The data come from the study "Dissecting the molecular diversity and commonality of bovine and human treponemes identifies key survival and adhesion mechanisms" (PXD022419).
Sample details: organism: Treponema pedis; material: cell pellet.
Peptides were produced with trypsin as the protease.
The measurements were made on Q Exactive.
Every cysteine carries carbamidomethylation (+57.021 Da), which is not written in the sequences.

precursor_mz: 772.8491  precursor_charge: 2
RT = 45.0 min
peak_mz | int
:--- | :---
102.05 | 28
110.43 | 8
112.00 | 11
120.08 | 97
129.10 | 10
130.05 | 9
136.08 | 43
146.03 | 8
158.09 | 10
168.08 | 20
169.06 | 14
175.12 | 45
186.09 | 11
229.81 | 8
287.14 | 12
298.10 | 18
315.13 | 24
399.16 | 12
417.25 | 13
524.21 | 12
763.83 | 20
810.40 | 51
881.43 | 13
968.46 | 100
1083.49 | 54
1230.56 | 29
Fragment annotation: imm(E) at 102.05, imm(F) at 120.08, imm(Y) at 136.08, a2+ at 158.09, b2-H2O+ at 168.08, b2-NH3+ at 169.06, y1+ at 175.12, b2+ at 186.09, a3+ at 287.14, b3-NH3+ at 298.10, b3+ at 315.13, y3+ at 417.25, precursor-H2O++ at 763.83, y6+ at 810.40, y7+ at 881.43, y8+ at 968.46, y9+ at 1083.49, y10+ at 1230.56
Best candidate: QGEFDSAYTELER
Estimated confidence: 99%
Mods: none | Molecular formula: C66H97N17O26 | Protein match: TPR protein (TPE_0633, S6A833) | Residues the ladder does not order: Q1-G2, Y8-E10, L11-E12